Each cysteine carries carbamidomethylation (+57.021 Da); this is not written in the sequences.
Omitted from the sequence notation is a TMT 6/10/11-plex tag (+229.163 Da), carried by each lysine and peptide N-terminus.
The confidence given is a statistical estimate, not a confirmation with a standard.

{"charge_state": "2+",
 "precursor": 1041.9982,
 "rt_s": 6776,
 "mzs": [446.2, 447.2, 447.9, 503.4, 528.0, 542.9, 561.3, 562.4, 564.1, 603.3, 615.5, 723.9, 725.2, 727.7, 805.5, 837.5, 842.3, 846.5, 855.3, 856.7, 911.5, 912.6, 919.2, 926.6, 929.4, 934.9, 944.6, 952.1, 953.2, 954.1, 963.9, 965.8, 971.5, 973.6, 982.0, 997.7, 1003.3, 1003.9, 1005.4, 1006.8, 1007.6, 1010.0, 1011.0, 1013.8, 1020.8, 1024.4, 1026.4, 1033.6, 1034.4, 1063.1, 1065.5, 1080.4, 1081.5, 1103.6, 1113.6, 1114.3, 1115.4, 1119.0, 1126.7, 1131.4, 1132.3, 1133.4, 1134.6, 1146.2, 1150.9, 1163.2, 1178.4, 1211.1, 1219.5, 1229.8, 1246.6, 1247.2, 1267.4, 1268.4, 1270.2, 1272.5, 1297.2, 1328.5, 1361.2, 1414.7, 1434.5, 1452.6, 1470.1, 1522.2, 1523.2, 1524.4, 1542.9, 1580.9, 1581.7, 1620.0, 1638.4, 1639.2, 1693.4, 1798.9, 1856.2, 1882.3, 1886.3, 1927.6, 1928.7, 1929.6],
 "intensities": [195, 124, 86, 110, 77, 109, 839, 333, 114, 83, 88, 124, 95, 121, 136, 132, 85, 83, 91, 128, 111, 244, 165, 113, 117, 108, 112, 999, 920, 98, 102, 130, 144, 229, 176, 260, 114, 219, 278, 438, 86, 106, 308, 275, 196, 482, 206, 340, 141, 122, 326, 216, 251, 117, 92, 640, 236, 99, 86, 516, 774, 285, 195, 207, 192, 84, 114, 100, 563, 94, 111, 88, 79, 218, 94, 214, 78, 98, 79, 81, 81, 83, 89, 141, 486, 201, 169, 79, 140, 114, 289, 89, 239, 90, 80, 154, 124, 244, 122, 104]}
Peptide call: TDDYLDQ[Deamidated]PCLETINR [75%]
Measured neutral mass: 2081.982 Da
Ions assigned:
- b3, 561.3
- y9, 1131.4
- b3 isotope, 562.4
- b7, 1081.5
- b2, 446.2
- b5, 837.5
- b8, 1178.4
- y10, 1246.6
- y4, 503.4
- b10-NH3, 1434.5
- b11, 1580.9

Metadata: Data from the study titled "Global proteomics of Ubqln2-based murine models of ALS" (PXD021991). Species in the dataset: Homo sapiens and Mus musculus. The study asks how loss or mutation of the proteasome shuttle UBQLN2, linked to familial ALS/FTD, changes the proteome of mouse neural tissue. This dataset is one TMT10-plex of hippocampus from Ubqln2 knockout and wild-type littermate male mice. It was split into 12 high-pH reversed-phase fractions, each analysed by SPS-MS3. Sample details: material: hippocampus; tmt channels: Ubqln2 knockout and wild type littermates mixed; method: TMT10-plex SPS-MS3, Orbitrap Fusion; fraction: 6. The proteins were cleaved with trypsin. Spectra were acquired by CID fragmentation. Fragment m/z values are accurate only to about 0.5.